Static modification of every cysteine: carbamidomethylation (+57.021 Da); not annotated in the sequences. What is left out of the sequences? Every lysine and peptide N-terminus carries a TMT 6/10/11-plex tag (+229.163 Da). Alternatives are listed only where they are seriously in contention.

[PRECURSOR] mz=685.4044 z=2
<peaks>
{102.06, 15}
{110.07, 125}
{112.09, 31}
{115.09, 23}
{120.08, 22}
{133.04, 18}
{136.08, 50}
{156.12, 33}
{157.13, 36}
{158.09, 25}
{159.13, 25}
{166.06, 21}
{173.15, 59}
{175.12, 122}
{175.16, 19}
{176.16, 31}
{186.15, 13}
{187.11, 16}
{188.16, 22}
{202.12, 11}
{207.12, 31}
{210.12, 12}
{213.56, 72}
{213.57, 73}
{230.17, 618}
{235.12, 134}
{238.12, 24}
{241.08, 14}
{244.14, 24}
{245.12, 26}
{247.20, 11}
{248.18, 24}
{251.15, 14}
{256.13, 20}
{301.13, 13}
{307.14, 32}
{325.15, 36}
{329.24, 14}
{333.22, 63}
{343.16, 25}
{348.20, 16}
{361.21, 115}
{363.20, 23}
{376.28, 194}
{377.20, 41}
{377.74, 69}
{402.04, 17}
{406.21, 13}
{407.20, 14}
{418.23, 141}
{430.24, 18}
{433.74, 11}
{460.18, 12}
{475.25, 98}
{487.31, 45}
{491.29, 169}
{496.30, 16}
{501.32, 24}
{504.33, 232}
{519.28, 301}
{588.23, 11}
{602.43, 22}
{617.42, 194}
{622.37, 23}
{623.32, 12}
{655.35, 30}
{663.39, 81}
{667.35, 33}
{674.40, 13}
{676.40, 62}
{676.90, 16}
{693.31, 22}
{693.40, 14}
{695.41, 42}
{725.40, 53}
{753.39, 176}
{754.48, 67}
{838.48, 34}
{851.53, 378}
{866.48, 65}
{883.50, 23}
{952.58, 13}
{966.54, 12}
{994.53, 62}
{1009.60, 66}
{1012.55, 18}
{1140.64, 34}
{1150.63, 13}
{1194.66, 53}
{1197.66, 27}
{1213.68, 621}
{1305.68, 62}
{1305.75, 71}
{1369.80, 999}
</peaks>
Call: MGTPHLQK [99%]
Bond coverage: 7 of 7; Observed mass: 1368.794 Da
Peak labels: precursor = 1369.80, whole tag = 230.17, y5 = 851.53, b3 = 519.28, y2 = 504.33, y1 = 376.28, y3 = 617.42, b5 = 753.39, a3 = 491.29, b2 = 418.23, immonium H = 110.07, b1 = 361.21, y4++ = 377.74, y4 = 754.48, y7 = 1009.60, b6 = 866.48, a1 = 333.22, precursor-H2O++ = 676.40, b7 = 994.53, a5 = 725.40, y2-NH3 = 487.31, b5++ = 377.20, a6 = 838.48, internal GTP-H2O = 238.12, internal GTP = 256.13, precursor-NH3++ = 676.90, internal PHL = 348.20, y7-H2O++ = 496.30, y6 = 952.58, a7 = 966.54, b6++ = 433.74

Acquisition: Sample origin: Homo sapiens. The sample: material: esophageal biopsy; multiplexed: Barrett's esophagus, paired adjacent normal and non-Barrett's control biopsies. Enzyme used for proteolysis: trypsin. Analysis was carried out on Q Exactive HF-X. Fragment m/z values are singly charged equivalents where a charge could be assigned, and as recorded otherwise.